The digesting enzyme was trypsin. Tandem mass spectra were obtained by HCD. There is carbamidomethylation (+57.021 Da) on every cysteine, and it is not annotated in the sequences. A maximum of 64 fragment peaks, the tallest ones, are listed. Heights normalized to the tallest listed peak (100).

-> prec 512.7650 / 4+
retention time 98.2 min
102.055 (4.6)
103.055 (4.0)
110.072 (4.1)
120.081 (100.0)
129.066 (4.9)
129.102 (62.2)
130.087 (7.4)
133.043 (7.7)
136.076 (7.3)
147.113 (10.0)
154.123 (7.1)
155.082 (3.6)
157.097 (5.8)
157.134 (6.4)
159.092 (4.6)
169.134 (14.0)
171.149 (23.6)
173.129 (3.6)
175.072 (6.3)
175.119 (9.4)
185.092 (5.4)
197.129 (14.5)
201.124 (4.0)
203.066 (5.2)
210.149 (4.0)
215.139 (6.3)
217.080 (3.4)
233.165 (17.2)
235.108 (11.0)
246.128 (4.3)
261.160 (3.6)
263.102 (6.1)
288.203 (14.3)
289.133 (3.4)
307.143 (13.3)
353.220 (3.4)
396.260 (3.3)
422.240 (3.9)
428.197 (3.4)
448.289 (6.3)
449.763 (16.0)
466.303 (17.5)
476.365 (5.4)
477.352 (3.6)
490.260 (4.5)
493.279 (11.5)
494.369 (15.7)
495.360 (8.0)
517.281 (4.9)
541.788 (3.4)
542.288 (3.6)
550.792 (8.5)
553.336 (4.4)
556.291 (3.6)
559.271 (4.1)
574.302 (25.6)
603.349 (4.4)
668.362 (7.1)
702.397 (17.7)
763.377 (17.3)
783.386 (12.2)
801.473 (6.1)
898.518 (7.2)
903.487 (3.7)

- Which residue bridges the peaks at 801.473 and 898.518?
  Difference 97.045, in line with proline (P) (residue mass 97.053).

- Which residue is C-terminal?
  That is lysine (K).

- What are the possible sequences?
  - EIKLSDDFDSPVKGPLCK [0.99]

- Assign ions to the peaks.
  102.06 a(1)
120.08 immonium F
129.10 y(1)-H2O
130.09 y(1)-NH3
133.04 immonium C(cam)
147.11 y(1)
155.08 int(GP)
157.10 int(SP-CO)
169.13 int(PV-CO)
173.13 int(LS-CO)
175.07 int(SD-CO)
185.09 int(SP)
197.13 int(PV)
201.12 int(LS)
203.07 int(SD)
215.14 a(2)
235.11 int(DF-CO)
263.10 int(DF)
289.13 y(2)-H2O
307.14 y(2)
353.22 b(3)-H2O
396.26 int(KGPL)
428.20 int(GPLC)
449.76 y(8) 2+
466.30 b(4)-H2O
493.28 y(9) 2+
517.28 y(4)
541.79 y(10)-H2O 2+
542.29 y(10)-H2O 2+ M+1
550.79 y(10) 2+
553.34 b(5)-H2O
574.30 y(5)
668.36 b(6)-H2O
702.40 y(6)
783.39 b(7)-H2O
801.47 y(7)
898.52 y(8)

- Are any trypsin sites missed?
  2 missed: after K3 and K13.

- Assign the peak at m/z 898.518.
  You are looking at y(8) at m/z 898.518, which corresponds to the last 8 residues (PVKGPLCK), charge 1+.

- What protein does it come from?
  Remodeling and spacing factor 1 (RSF1, Q96T23), residues 388 to 405.